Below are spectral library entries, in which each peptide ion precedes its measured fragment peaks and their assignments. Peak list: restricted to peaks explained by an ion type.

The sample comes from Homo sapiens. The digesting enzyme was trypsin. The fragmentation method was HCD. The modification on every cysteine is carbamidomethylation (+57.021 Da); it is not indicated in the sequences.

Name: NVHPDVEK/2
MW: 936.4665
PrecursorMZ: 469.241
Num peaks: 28
70.066 495 imm(P)
72.082 377 imm(V)
84.045 294 imm(E-H2O)
84.082 999 imm(K-NH3)
87.056 99 a1
88.040 118 imm(D)
102.056 292 imm(E)
110.072 917 imm(H)
129.103 652 y1-H2O
130.087 410 y1-NH3
147.113 624 y1
186.124 748 a2
213.087 121 int. PD
214.119 98 b2
235.121 74 int. HP
258.145 138 y2-H2O
276.156 113 y2
312.156 95 int. PDV
333.168 302 b3-H2O
351.179 292 b3
362.686 389 y6++
375.226 162 y3
441.198 128 int. PDVE
460.727 93 precursor-NH3++
490.253 85 y4
587.305 594 y5
706.353 134 y6-H2O
724.364 160 y6
Confidence: 0.99

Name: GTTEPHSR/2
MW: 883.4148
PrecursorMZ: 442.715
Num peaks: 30
70.066 164 imm(P)
74.061 249 imm(T)
84.045 110 imm(E-H2O)
102.056 122 imm(E)
110.072 89 imm(H)
112.087 85 imm(R-NH3)
131.082 194 a2
141.067 100 b2-H2O
158.092 34 y1-NH3
159.077 183 b2
175.120 171 y1
185.093 46 int. TT-H2O
203.103 113 int. TT
213.087 98 int. TE-H2O
231.098 124 int. TE
235.120 45 int. PH
242.114 247 b3-H2O
248.636 338 y4++
262.153 90 y2
304.152 115 y5-H2O++
354.674 86 y6-H2O++
363.683 33 y6++
371.159 35 b4-H2O
399.212 79 y3
478.257 44 y4-H2O
479.240 44 y4-NH3
496.264 999 y4
607.302 45 y5-H2O
625.306 133 y5
726.357 135 y6
Confidence: 0.99

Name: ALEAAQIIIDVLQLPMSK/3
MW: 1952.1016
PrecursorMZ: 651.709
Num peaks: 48
147.113 79 y1
157.134 422 a2
185.129 253 b2
187.108 59 int. DV-CO
199.181 54 int. II-CO
200.104 96 int. AQ
201.087 41 int. EA
211.144 33 int. LP
214.156 55 int. QI-CO
215.103 55 int. DV
216.135 67 y2-H2O
227.175 51 int. II
229.100 33 int. PM
234.145 249 y2
242.150 152 int. QI
243.135 36 int. LE
271.141 106 int. AAQ
313.188 56 int. AQI
314.171 104 b3
316.132 83 int. PMS
328.186 79 int. IDV
342.205 64 int. IID
355.232 43 int. QII
365.185 77 y3
384.224 77 int. AAQI
385.208 91 b4
400.181 47 int. EAAQ
428.252 32 a5
441.272 54 int. IIDV
444.230 65 y4-H2O
456.245 143 b5
462.239 999 y4
557.314 49 y5-H2O
575.323 303 y5
584.304 222 b6
680.366 53 b7-NH3
685.369 58 y6-H2O
686.358 155 y6-NH3
697.389 354 b7
703.383 203 y6
810.476 133 b8
816.467 281 y7
915.527 98 y8
923.553 37 b9
1030.565 169 y9
1038.590 65 b10
1143.645 167 y10
1256.731 58 y11
Confidence: 0.99